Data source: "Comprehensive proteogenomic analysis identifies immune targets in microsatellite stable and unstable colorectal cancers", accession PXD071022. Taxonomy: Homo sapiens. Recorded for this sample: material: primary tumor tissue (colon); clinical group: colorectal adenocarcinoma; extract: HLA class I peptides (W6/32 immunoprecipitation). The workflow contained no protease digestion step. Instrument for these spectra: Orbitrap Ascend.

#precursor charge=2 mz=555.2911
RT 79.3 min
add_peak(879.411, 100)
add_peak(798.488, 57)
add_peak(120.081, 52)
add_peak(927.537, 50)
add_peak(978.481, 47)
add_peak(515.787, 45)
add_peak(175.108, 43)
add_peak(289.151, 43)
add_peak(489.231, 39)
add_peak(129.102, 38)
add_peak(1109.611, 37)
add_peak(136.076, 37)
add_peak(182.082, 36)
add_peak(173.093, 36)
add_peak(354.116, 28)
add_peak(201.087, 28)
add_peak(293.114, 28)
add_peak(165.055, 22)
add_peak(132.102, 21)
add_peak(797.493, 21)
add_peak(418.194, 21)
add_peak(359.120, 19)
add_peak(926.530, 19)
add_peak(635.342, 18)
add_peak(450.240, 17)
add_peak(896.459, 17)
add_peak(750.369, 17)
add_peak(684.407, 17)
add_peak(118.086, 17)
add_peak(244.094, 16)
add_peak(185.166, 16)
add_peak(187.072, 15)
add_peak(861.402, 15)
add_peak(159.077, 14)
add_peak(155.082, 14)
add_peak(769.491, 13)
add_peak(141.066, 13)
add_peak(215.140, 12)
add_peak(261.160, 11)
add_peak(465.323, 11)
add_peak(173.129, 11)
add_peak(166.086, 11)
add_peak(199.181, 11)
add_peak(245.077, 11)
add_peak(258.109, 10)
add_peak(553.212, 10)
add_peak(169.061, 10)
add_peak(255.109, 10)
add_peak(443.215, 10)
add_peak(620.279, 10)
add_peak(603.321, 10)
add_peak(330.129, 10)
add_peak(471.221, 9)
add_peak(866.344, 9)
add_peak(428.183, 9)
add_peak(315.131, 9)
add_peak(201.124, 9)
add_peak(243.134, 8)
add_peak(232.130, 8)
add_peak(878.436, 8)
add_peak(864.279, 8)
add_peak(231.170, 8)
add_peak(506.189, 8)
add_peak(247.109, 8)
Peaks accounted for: y1 +L = 132.10, y2 +V = 231.17, b5 = 635.34, b6 +D = 750.37, b7 +E = 879.41, b8 +V = 978.48, b7-H2O = 861.40, imm. Y = 136.08
ID: KETLYDEVL
Estimated confidence: strong
Competing matches: n/a
PTMs: none; Elemental formula: C50H80N10O18; Calculated mass: 1108.5652 Da; Matched intensity: 20%; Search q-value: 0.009; From protein: Kinectin (KTN1, Q86UP2); Species: Homo sapiens; Observed mass: 1108.568 Da; Residues whose order the peaks leave open: K1-Y5
Likely co-fragmented peptide: GEGDFLAEGGGV, charge 2, m/z 554.25; its peaks: y1 = 118.09, y2 = 175.11, b2 = 187.07, y3 = 232.13, b3 = 244.09, y4 = 289.15, b4 = 359.12, y5 = 418.19, y6 = 489.23, b5 = 506.19